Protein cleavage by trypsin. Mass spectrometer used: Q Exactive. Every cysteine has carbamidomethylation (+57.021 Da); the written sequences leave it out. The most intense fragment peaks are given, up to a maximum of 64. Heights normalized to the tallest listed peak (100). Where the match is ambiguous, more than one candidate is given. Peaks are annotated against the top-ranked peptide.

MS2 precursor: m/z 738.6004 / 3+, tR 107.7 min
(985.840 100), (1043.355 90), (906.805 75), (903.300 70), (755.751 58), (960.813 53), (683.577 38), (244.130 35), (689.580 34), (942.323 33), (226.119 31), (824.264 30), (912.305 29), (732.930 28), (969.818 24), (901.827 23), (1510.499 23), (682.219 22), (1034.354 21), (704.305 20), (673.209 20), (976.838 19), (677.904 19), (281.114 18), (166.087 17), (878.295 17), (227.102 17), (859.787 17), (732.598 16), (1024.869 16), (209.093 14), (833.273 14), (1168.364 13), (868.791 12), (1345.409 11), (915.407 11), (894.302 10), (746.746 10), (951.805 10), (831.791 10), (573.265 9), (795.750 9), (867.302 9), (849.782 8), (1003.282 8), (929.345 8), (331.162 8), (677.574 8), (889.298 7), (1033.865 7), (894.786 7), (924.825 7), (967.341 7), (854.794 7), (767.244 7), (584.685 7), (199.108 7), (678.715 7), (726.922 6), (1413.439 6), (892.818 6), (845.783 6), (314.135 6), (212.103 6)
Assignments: nothing assigned
Candidate peptides: not identified
Observed mass: 2212.779 Da